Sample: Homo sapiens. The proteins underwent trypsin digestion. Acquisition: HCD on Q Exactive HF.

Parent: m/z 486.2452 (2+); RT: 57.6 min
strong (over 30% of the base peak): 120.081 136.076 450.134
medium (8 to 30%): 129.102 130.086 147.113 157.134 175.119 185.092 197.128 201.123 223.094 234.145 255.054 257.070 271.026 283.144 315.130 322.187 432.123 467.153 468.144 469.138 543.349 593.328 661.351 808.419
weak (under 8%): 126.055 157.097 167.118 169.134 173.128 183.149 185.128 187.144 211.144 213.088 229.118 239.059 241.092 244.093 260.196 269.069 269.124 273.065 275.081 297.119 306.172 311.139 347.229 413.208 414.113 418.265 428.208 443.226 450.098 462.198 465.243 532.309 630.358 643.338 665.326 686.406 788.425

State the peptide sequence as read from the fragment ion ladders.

The 2+ precursor ion, m/z 486.2452, has neutral mass 970.476 Da.

Reading the y ions from the C-terminus, with water plus a proton (19.018) as the start:
y1 147.113: +128.095 = K
y2 234.145: +87.032 = S
y3 347.229: +113.084 = L/I
y4 418.265: +71.036 = A
y5 532.309: +114.044 = N
y6 661.351: +129.042 = E
y7 808.419: +147.068 = F
Subtract the last y ion from the whole peptide (MH+): 163.06 = Y

With a calculated mass of 970.476 Da, YFENALSK is the matched peptide. Note that the steps do not separate L from I.

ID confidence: 0.99
Identified fragments:
y1: 147.11
y2: 234.15
y3: 347.23
y4: 418.27
y5: 532.31
y6: 661.35
y7: 808.42
b2: 311.14
y1-H2O: 129.10
y1-NH3: 130.09
y4-NH3++: 201.12
y6-H2O: 643.34
a2: 283.14
int. ENA-H2O: 297.12
int. ENA: 315.13
int. FENA: 462.20
immonium F: 120.08
immonium Y: 136.08